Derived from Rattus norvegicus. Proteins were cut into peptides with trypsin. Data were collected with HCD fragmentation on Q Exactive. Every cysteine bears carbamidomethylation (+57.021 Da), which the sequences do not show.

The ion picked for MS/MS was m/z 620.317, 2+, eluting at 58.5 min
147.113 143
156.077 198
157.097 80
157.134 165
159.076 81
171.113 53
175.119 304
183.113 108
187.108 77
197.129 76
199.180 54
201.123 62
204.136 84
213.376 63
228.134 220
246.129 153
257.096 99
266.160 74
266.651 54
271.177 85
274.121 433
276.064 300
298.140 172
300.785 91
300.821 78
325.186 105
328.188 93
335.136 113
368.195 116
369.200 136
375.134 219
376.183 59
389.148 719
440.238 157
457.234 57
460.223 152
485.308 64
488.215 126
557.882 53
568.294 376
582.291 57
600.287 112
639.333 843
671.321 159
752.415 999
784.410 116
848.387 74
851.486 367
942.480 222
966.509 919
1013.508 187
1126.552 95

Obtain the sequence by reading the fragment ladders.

The precursor's neutral mass is 1238.619 Da, given m/z 620.317 and charge 2+.

The y ions, taken from the C-terminus, build up from water plus a proton (19.018):
y1 175.119: +156.101 = R
y3 369.200: +194.081 = maybe G + H; order not shown
y4 440.238: +71.038 = A
y5 568.294: +128.056 = Q
y6 639.333: +71.039 = A
y7 752.415: +113.082 = L/I
y8 851.486: +99.071 = V
y9 966.509: +115.023 = D
y10 1126.552: +160.043 = C(+57.02)
Intact peptide (MH+) less the final y ion: 113.07 = L/I

The b ions, taken from the N-terminus, build up from a proton (1.007):
b2 274.121: +273.114 = maybe C(+57.02) + L/I, or S + W; order not shown
b3 389.148: +115.027 = D
b4 488.215: +99.067 = V

Putting the steps together: LCDVLAQA[gap 194.081]R. This is not a full sequence. Mass does not tell L from I, so L stands for either.

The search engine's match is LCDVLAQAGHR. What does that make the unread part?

GH weighs 194.080, for the gap of 194.081.
Whole peptide: calculated 1238.619 Da, measured 1238.619.

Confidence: near certain, 99%
Fragment annotation:
175.119  y1
369.200  y3
440.238  y4
568.294  y5
639.333  y6
752.415  y7
851.486  y8
966.509  y9
1126.552  y10
274.121  b2
389.148  b3
488.215  b4
368.195  y7-NH3++
246.129  a2
460.223  a4
276.064  int CD
328.188  int DVL
375.134  int CDV